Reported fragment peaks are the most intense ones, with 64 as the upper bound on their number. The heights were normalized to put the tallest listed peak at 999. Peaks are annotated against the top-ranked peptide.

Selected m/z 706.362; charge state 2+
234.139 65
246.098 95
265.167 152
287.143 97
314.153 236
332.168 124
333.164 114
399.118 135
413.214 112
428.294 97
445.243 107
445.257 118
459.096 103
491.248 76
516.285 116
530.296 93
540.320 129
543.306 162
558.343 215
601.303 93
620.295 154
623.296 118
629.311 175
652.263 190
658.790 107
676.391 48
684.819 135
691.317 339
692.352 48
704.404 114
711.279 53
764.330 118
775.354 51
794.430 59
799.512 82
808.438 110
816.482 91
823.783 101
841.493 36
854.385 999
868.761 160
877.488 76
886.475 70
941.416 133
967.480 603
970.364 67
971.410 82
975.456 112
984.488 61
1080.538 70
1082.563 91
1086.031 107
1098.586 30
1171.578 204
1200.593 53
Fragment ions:
314.153  b3-H2O
332.168  b3
445.243  b4
491.248  y5
540.320  b5-H2O
558.343  b5
620.295  y6
691.317  y7
854.385  y8
967.480  y9
1080.538  y10
Leading candidate: MSILIYAESAEGK
Match confidence: secure, 99%
Modifications: none | Calculated mass: 1410.7065 Da | Bonds covered: 6 of 12 | Order not shown by the fragments: M1-I3, S9-K13

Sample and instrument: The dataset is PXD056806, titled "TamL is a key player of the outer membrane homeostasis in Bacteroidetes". The sample comes from Flavobacterium johnsoniae. Sample details: medium: CYE medium. Protein cleavage by trypsin. The instrument in this experiment was timsTOF Pro.